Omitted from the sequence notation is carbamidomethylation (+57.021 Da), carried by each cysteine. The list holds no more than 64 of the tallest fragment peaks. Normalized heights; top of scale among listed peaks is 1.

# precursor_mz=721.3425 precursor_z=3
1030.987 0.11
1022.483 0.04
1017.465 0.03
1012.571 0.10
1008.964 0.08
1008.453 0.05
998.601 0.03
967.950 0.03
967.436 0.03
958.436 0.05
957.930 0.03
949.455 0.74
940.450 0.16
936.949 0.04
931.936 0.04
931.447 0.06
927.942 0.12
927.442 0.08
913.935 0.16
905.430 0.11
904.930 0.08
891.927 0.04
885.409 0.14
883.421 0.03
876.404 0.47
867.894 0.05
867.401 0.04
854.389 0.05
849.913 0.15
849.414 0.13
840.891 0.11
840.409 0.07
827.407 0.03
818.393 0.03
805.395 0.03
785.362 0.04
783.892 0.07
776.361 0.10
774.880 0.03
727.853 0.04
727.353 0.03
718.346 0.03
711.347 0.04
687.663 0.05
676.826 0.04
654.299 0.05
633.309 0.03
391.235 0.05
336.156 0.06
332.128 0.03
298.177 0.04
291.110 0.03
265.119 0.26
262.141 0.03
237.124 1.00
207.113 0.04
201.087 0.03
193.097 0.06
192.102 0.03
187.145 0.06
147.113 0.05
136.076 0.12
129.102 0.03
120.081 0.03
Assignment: TYAEMLTSLQQLNLQGADK and a calcium ion in place of two protons (+37.947 Da), position not fixed by the fragments [90%]
Observed mass: 2161.006 Da
Matched peaks: 129.102 [y1-H2O]; 136.076 [imm Y]; 147.113 [y1]; 201.087 [int AE]; 237.124 [a2]; 265.119 [b2]; 332.128 [int AEM]; 336.156 [b3]; 633.309 [y11^2]; 676.826 [y12^2]; 687.663 [y18^3]; 718.346 [y13-H2O^2]; 727.353 [y13^2]; 727.853 [y13^2 iso1]; 783.892 [y14^2]; 840.409 [y15-H2O^2]; 849.414 [y15^2]; 849.913 [y15^2 iso1]; 904.930 [y16-H2O^2]; 905.430 [y16-NH3^2]; 913.935 [y16^2]; 940.450 [y17-H2O^2]; 949.455 [y17^2]; 1030.987 [y18^2]

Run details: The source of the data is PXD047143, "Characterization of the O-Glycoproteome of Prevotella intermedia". Organism: Prevotella intermedia ATCC 25611 = DSM 20706. Conditions of this sample: strain: ATCC 25611. Proteins were subjected to digestion with trypsin. Spectra from Orbitrap Fusion Lumos.